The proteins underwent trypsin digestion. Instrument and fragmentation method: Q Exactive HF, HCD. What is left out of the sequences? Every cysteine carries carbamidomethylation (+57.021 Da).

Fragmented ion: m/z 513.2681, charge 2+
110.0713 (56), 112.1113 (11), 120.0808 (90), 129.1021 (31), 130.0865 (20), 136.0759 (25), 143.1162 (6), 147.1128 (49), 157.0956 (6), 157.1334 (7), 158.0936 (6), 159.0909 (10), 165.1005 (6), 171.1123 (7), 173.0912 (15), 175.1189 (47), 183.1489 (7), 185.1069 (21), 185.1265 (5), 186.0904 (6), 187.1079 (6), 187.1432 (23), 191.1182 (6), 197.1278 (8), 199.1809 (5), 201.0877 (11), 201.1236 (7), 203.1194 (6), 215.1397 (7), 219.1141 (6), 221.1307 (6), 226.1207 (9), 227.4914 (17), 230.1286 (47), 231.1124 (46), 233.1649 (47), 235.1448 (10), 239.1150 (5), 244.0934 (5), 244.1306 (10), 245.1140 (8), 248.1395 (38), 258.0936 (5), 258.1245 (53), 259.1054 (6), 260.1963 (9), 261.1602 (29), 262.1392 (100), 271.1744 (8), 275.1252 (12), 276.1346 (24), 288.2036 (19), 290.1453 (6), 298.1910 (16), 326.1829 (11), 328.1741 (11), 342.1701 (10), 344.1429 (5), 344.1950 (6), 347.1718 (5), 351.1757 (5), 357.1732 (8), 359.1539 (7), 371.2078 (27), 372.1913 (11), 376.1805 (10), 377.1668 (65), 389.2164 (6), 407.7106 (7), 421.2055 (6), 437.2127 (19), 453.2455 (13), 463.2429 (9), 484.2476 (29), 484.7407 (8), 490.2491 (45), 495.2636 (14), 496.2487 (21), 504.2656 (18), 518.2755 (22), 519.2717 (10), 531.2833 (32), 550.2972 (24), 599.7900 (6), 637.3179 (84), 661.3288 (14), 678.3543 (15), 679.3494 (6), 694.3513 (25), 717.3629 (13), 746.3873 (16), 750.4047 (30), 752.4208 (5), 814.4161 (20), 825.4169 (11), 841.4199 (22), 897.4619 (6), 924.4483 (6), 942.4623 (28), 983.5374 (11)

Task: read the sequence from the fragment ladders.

From precursor m/z 513.2681 and charge 2+, the neutral mass comes to 1024.522 Da.

Reading from the C-terminal end, the y series starts at water plus a proton (19.018):
y1 147.1128: +128.0950 = K
y2 262.1392: +115.0264 = D
y3 377.1668: +115.0276 = D
y4 490.2491: +113.0823 = L/I
y5 637.3179: +147.0688 = F
y6 750.4047: +113.0868 = L/I
y7 897.4619: +147.0572 = F
Step from the final y ion to the whole peptide (MH+): 128.07 = Q

b series read N-terminus first; origin at a proton (1.007):
b2 276.1346: +275.1273 = perhaps F + Q, or K + M(+15.99) (order unknown)
b3 389.2164: +113.0818 = L/I

Match: QFIFIDDK, calculated mass 1024.523 Da. Telling L from I takes more than these masses.

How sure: 0.99
Ions assigned:
mz,ion
147.1128,y1
262.1392,y2
377.1668,y3
490.2491,y4
637.3179,y5
750.4047,y6
897.4619,y7
276.1346,b2
389.2164,b3
129.1021,y1-H2O
130.0865,y1-NH3
244.1306,y2-H2O
245.1140,y2-NH3
359.1539,y3-H2O
258.1245,b2-H2O
259.1054,b2-NH3
371.2078,b3-H2O
372.1913,b3-NH3
518.2755,b4-H2O
746.3873,b6-H2O
248.1395,a2
504.2656,prec-H2O++
344.1429,int. IDD
120.0808,imm. F